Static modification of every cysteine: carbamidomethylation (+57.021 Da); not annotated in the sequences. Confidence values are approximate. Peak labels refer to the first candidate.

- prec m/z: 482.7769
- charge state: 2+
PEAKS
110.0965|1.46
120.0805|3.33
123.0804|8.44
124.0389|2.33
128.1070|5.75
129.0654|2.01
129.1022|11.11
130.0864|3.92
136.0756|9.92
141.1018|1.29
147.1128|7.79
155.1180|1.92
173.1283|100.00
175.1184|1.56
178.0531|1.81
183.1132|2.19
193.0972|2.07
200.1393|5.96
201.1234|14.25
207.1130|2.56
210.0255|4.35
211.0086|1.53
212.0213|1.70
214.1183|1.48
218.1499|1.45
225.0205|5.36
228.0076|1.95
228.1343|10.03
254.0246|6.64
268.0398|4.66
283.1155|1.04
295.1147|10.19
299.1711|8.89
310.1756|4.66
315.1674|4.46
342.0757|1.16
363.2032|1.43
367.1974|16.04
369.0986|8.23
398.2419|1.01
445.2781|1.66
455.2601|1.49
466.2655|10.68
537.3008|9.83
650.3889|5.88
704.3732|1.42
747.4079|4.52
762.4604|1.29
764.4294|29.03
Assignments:
* 147.1128 = y1 +K
* 310.1756 = y2 +Y
* 367.1974 = y3 +G
* 466.2655 = y4 +V
* 537.3008 = y5 +A
* 650.3889 = y6 +L
* 764.4294 = y7 +N
* 201.1234 = b2 +TV
* 315.1674 = b3 +N
* 129.1022 = y1-H2O
* 130.0864 = y1-NH3
* 747.4079 = y7-NH3
* 183.1132 = b2-H2O
* 173.1283 = a2
* 200.1393 = int(NL-CO)
* 214.1183 = int(VN)
* 228.1343 = int(NL)
* 299.1711 = int(NLA)
* 398.2419 = int(VNLA)
* 136.0756 = imm Y
Shortlist:
#1 TVNLAVGYK [99%]
Chemical formula: C44H73N11O13 | Mass error: +0.3 ppm | Backbone bonds with an ion: 7 of 8 | Neutral mass: 963.539 Da | Order not fixed by the main ion series: T1-V2

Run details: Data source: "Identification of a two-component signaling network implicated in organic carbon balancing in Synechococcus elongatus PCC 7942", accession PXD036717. Sample organism: Synechococcus elongatus PCC 7942 = FACHB-805. Experimental condition: strain: PCC 7942; material: cells; genotype: sucrose export strain (CscB-SPS); extract: streptavidin-enriched biotinylated proteins; comparison: ManS-APEX2 bait versus parent strain without fusion. Protein digestion was performed with trypsin. Instrument for these spectra: Q Exactive. Fragment peaks have been charge-reduced to 1+ wherever their charge could be determined.